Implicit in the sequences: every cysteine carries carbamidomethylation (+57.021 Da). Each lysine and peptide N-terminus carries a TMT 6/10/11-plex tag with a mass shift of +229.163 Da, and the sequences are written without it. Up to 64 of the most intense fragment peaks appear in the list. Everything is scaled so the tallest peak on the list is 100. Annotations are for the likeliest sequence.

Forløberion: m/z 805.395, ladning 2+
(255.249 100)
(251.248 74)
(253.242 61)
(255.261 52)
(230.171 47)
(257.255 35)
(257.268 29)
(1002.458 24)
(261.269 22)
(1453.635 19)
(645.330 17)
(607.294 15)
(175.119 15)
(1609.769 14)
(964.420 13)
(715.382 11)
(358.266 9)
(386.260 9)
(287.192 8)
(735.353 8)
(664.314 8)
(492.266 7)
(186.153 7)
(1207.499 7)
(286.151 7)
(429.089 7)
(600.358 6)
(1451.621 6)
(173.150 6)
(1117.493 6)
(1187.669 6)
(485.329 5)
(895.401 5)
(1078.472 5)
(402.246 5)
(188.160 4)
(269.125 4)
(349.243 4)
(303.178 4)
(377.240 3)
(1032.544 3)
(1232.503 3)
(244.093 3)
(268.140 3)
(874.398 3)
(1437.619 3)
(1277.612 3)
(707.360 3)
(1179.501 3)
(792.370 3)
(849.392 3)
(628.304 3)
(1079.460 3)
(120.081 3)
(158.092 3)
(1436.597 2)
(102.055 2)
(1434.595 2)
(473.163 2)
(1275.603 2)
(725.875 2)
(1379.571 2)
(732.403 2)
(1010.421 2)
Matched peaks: y5 = 895.401, y6 = 1010.421, b1 = 287.192, b2 = 386.260, b3 = 485.329, b4 = 600.358, b5 = 715.382, b7 = 1187.669, y8-NH3 = 1207.499, a2 = 358.266, p = 1609.769, Imm-E = 102.055, tag ion = 230.171
Best candidate: GVVDDKDEDC
Match confidence: 0.90
Alternatives: none close
Chemical formula: C60[13C]8H110N14[15N]2O26S; Backbone bonds with an ion: 6 of 9; Protein: Arrestin, beta 2b (A0A3Q2DZC2); Protein positions: 398-407; Observed mass: 1608.775 Da

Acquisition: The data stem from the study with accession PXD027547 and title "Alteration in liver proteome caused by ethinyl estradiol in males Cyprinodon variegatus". The sample under study is from Cyprinodon variegatus. Recorded for this sample: run type: fraction series; material: liver; sex: male; TMT mix: 5 ethinyl estradiol 100 ng/L pools and 5 solvent control (DMSO) pools; time: 7 days exposure. Digestion protease: trypsin. Tandem mass spectra were obtained on LTQ Orbitrap Elite.